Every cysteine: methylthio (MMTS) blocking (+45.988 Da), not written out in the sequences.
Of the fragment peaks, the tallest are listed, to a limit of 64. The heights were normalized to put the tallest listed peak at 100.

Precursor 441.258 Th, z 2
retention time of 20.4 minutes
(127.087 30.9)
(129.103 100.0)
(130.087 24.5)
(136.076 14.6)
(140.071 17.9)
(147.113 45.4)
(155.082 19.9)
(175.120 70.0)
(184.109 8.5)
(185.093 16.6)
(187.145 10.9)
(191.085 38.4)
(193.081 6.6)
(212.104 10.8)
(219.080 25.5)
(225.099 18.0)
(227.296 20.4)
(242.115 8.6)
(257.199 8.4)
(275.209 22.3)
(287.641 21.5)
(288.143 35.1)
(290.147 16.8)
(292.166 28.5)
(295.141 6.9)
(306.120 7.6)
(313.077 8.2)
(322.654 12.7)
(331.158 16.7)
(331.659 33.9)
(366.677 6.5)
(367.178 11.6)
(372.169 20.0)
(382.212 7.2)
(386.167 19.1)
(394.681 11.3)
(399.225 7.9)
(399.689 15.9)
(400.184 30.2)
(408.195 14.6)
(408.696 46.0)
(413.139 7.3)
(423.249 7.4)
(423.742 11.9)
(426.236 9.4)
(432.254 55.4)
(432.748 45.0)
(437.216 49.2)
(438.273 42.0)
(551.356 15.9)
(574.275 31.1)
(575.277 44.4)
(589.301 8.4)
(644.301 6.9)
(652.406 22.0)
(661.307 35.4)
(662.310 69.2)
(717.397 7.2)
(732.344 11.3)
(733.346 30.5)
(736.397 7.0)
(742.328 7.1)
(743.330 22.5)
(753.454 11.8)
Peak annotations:
y1-18	129.103
precursor-18^2	432.254
y1	147.113
precursor-17^2	432.748
y3	438.273
y1-17	130.087
y2	275.209
y5	652.406
y4	551.356
immonium Y	136.076
y6	753.454
b2-18	212.104
b4-18	426.236
y2-18	257.199
b5-18	589.301
b6-18	717.397
First choice: QTTIYKK
Probability correct: 99%
Formula: C40H68N10O12; Theoretical neutral mass: 880.5018 Da; Matched intensity: 30%; From protein: ERBB-3 BINDING PROTEIN 1 (EBP1, Q96327); Protein's organism: Arabidopsis thaliana; Measured neutral mass: 880.501 Da

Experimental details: The sample analysed here came from Arabidopsis thaliana. Recorded for this sample: strain: Col-0; material: seedlings, 7-day-old; extract: streptavidin pull-down of biotinylated proteins, on-bead trypsin digest. The enzyme used for digestion was trypsin. Fragmentation was carried out by HCD, with Orbitrap Exploris 480 as the instrument.